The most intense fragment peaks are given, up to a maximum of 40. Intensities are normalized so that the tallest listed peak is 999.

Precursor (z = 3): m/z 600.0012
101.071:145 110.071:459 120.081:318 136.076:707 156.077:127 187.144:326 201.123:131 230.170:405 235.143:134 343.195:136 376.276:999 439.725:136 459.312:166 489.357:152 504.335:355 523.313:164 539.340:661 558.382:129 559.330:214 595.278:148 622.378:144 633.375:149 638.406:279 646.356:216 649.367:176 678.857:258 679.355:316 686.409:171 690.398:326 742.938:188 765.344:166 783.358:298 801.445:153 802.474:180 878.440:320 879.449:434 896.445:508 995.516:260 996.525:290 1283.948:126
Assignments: 376.276 [y1] | 896.445 [b6] | 230.170 [cleaved tag] | 504.335 [y3] | 690.398 [y5] | 783.358 [b5] | 996.525 [b7 isotope] | 995.516 [b7] | 765.344 [b5-H2O] | 633.375 [y4] | 595.278 [b3]
Call: [TMT6plex]-MSM[Oxidation]STLVLGEGAK[TMT6plex], toss-up / [TMT6plex]-M[Oxidation]SMSTLVLGEGAK[TMT6plex], toss-up
Localization is not certain.
Protein match: Protein AMBP (AMBP, E1CJT2); Precursor neutral mass: 1796.982 Da

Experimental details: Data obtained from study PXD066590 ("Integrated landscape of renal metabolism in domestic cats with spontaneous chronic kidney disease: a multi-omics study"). Sample organism: Felis catus. Sample conditions: material: kidney medulla. The proteins were cleaved with trypsin. Spectra were acquired on Orbitrap Fusion Lumos.